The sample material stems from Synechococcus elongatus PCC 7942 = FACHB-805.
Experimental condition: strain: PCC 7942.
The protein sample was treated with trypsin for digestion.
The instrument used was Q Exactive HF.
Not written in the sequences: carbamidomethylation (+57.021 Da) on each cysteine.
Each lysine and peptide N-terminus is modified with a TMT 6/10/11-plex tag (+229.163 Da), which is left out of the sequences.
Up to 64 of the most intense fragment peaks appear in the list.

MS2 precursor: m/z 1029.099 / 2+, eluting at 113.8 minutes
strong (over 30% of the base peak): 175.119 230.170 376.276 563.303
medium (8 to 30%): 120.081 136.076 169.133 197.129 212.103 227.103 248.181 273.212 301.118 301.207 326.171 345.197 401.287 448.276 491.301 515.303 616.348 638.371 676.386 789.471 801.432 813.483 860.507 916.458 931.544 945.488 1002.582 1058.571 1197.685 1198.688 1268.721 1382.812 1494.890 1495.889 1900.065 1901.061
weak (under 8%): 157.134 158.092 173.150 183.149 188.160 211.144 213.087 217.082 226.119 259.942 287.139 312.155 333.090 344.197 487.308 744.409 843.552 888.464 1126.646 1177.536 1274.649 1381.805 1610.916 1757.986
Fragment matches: whole tag (230.170), b3 (563.303), y1 (175.119), b4 (676.386), b1 (301.207), a1 (273.212), b5 (789.471), b6 (860.507), y7 (813.483), y12 (1268.721), y14 13C (1495.889), y14 (1494.890), b7 (931.544), Imm-F (120.081), int(PVE) (326.171), b8 (1002.582), y11 13C (1198.688), y11 (1197.685), y3 (401.287), y13 13C (1382.812), b2 (448.276), y13 (1381.805), y10 (1126.646), y1-NH3 (158.092)
Possible peptides:
1. AFDLLAAAIESPVELIR | confident
PTMs: only the fixed ones
Intensity explained: 52%
Bonds covered: 11 of 16
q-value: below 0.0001
Observed mass: 2056.183 Da
Residues whose order the peaks leave open: I9-E10, S11-E14